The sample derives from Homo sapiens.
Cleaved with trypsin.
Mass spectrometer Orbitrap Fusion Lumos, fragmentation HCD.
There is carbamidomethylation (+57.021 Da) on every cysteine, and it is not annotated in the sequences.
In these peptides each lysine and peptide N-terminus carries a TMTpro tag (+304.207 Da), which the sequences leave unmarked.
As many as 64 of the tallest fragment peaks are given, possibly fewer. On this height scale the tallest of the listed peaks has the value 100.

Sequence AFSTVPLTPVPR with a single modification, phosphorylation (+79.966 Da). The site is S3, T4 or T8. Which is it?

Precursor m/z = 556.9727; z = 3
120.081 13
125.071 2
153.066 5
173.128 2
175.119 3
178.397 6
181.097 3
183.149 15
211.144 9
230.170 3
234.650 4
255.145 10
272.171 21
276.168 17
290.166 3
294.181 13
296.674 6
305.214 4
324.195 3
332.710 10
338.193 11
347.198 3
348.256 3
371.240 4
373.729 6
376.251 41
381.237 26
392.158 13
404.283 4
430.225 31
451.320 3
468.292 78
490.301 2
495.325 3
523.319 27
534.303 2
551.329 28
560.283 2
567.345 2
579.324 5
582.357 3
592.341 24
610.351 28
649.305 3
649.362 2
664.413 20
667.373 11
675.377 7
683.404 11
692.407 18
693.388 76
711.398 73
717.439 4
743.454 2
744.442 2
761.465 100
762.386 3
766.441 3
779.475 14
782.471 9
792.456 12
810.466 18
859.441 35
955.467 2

There is a fit between y7++ at 430.225, b4+ at 711.398 and y7+ at 859.441 and T8, and none between y7++ at 430.225, b4+ at 711.398 and y7+ at 859.441 and T4. T8 accounts for y7++ at 430.225, b4+ at 711.398 and y7+ at 859.441, which S3 cannot do. The answer is T8, corresponding to AFSTVPLT(ph)PVPR.

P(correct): 0.99
What each peak is:
* 120.081 = Imm-F
* 175.119 = y1+
* 183.149 = int PL-CO
* 211.144 = int PL
* 234.650 = y4++
* 255.145 = y2-NH3+
* 272.171 = y2+
* 276.168 = y5-H3PO4++
* 294.181 = int PVP
* 305.214 = cleaved tag
* 332.710 = y6-H3PO4++
* 348.256 = a1+
* 371.240 = y3+
* 376.251 = b1+
* 381.237 = y7-H3PO4++
* 392.158 = int PLT(ph)
* 430.225 = y7++
* 468.292 = y4+
* 495.325 = a2+
* 523.319 = b2+
* 551.329 = y5-H3PO4+
* 582.357 = a3+
* 592.341 = b3-H2O+
* 610.351 = b3+
* 649.305 = y5+
* 664.413 = y6-H3PO4+
* 683.404 = a4+
* 693.388 = b4-H2O+
* 711.398 = b4+
* 761.465 = y7-H3PO4+
* 762.386 = y6+
* 782.471 = a5+
* 792.456 = b5-H2O+
* 810.466 = b5+
* 859.441 = y7+